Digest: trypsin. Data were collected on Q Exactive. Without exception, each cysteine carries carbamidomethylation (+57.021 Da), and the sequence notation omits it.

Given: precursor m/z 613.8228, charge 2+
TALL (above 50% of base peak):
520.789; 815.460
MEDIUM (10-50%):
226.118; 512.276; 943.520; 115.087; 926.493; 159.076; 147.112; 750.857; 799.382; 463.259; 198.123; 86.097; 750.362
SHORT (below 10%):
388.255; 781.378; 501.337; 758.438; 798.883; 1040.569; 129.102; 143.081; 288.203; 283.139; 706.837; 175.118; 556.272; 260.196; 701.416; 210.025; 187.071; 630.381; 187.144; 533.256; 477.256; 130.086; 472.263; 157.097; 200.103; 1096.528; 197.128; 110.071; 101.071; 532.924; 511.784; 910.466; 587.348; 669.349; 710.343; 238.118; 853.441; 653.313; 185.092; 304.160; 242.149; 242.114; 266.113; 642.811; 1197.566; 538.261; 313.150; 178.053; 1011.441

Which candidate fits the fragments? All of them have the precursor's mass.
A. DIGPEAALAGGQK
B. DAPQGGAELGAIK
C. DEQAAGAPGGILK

Pick B, DAPQGGAELGAIK.

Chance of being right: 99%
Peak labels: 86.097 Imm-L/I | 101.071 Imm-Q | 129.102 y1-H2O | 130.086 y1-NH3 | 147.112 y1 | 159.076 a2 | 187.071 b2 | 198.123 internal-PQ-CO | 226.118 internal-PQ | 242.149 internal-LGA | 260.196 y2 | 266.113 b3-H2O | 283.139 internal-PQG | 388.255 y4 | 463.259 y10-H2O++ | 472.263 y10++ | 501.337 y5 | 511.784 y11-H2O++ | 512.276 y11-NH3++ | 520.789 y11++ | 630.381 y6 | 701.416 y7 | 758.438 y8 | 815.460 y9 | 926.493 y10-NH3 | 943.520 y10 | 1040.569 y11